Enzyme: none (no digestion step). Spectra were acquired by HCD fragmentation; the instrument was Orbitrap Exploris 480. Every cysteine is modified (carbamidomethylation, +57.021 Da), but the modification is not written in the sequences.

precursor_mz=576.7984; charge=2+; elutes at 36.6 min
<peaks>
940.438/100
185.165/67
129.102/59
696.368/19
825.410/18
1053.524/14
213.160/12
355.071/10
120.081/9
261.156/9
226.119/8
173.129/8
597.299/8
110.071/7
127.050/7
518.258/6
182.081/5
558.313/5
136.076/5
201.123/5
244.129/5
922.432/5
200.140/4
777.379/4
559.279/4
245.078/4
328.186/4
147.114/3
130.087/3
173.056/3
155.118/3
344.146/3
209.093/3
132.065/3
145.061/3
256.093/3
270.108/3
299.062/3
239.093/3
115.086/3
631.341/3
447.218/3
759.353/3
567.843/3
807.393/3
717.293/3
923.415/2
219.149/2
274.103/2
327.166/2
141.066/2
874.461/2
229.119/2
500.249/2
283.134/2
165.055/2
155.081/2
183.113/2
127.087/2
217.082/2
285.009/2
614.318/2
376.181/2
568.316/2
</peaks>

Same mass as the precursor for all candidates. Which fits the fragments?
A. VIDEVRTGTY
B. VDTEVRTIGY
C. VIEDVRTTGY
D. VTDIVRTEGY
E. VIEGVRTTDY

Answer: A (VIDEVRTGTY). Matches (b and y ions) = 8 for A, 2 for B, 6 for C, 3 for D and 4 for E.

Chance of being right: 0.99
Assigned peaks: [(940.438, "y8"), (185.165, "a2"), (696.368, "y6"), (825.410, "y7"), (1053.524, "y9"), (213.160, "b2"), (597.299, "y5"), (518.258, "y9-H2O(2+)"), (182.081, "y1"), (136.076, "Y immonium"), (201.123, "int. ID-CO"), (922.432, "y8-H2O"), (245.078, "int. DE"), (328.186, "b3"), (344.146, "int. DEV"), (807.393, "y7-H2O"), (923.415, "y8-NH3"), (229.119, "int. ID"), (500.249, "int. DEVR"), (217.082, "int. DE-CO")]